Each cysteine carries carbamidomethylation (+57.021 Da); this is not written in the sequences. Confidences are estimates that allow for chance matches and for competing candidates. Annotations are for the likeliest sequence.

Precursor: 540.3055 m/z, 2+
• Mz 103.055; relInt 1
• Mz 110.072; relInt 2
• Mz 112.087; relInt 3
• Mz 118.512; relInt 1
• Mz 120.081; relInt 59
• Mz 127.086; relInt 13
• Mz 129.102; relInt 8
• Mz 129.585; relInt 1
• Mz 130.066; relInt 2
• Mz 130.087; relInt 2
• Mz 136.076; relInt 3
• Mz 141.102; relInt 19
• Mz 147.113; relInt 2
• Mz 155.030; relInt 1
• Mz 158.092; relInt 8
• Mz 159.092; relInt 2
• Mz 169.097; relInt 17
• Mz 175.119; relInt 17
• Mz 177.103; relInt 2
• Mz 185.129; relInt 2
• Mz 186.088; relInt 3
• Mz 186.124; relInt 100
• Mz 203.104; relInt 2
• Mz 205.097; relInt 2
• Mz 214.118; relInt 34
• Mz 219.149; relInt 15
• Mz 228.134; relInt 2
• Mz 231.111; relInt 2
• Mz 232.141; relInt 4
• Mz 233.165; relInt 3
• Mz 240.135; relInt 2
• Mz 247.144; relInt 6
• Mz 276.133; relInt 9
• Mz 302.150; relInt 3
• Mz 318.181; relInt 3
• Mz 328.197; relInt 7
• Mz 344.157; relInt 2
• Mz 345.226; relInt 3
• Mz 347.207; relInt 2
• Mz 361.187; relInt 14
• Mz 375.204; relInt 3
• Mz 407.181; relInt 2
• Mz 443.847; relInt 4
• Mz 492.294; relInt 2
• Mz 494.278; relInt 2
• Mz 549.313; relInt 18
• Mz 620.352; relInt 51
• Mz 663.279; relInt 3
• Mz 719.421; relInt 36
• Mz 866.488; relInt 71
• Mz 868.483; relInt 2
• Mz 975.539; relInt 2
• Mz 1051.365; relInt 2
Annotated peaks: 175.119 y1 +R; 232.141 y2 +G; 345.226 y3 +I; 492.294 y4 +F; 549.313 y5 +G; 620.352 y6 +A; 719.421 y7 +V; 866.488 y8 +F; 214.118 b2 +NV; 361.187 b3 +F; 158.092 y1-NH3; 328.197 y3-NH3; 344.157 b3-NH3; 186.124 a2; 177.103 int GF-CO; 205.097 int GF; 219.149 int VF-CO; 228.134 int VAG; 247.144 int VF; 276.133 int AGF; 318.181 int FVA; 375.204 int FVAG; 112.087 R-NH3 immonium; 120.081 F immonium
Leading candidate: NVFVAGFIGR 0.99
Formula: C51H78N14O12
Error: +3.8 ppm
Share of listed intensity explained: 81%
Bonds covered: 8 of 9
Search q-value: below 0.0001
Measured neutral mass: 1078.596 Da

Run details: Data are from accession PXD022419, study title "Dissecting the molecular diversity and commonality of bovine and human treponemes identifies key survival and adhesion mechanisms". Recorded for this sample: material: cell pellet. Enzyme used for proteolysis: trypsin. Instrument: Q Exactive.